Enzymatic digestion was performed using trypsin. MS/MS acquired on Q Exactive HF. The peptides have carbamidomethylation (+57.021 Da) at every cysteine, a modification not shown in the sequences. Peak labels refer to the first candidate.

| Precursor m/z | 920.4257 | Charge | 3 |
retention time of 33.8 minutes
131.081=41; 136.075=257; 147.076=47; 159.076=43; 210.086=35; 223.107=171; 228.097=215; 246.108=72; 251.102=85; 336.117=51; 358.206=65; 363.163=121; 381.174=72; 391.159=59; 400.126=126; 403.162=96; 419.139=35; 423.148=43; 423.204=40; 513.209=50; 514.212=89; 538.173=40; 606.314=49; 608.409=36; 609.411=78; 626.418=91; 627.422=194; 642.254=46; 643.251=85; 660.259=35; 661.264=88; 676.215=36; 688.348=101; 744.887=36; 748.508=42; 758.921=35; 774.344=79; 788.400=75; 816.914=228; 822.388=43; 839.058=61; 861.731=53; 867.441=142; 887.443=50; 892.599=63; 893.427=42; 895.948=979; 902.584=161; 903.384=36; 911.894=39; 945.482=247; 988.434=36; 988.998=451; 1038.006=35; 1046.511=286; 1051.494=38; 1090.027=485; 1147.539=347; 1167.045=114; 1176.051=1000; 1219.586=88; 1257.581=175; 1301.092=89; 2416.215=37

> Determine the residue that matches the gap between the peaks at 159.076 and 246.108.
The residue mass of serine (S) is 87.032, which matches the gap of 87.032.

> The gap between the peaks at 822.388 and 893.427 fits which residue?
The residue matching the gap of 71.039 is alanine (A), residue mass 71.037.

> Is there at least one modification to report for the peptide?
Nope.

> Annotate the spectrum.
131.081  a(2)+
136.075  imm Y
159.076  b(2)+
223.107  int. SY-CO
228.097  b(3)-H2O+
246.108  b(3)+
251.102  int. SY
336.117  int. YGD
391.159  b(4)-H2O+
423.148  int. SYGD
606.314  y(6)+
688.348  y(14)++
744.887  y(15)++
788.400  y(16)++
816.914  y(17)++
822.388  y(8)+
867.441  y(18)++
887.443  y(19)-NH3++
893.427  y(9)+
895.948  y(19)++
945.482  y(20)++
988.998  y(21)++
1038.006  y(22)-NH3++
1046.511  y(22)++
1051.494  y(11)+
1090.027  y(23)++
1147.539  y(24)++
1167.045  y(25)-H2O++
1176.051  y(25)++
1219.586  y(13)+
1257.581  y(26)++
1301.092  y(27)++

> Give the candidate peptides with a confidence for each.
  ASSYGDSDSVGTGSIRPASAASESVTGSR, 0.99

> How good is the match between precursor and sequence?
Against the calculated m/z of 920.4287, the error is -3.2 ppm.

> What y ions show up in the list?
y6, y8, y9, y11, y13, y14, y15, y16, y17, y18, y19, y20, y21, y22, y23, y24, y25, y26 and y27.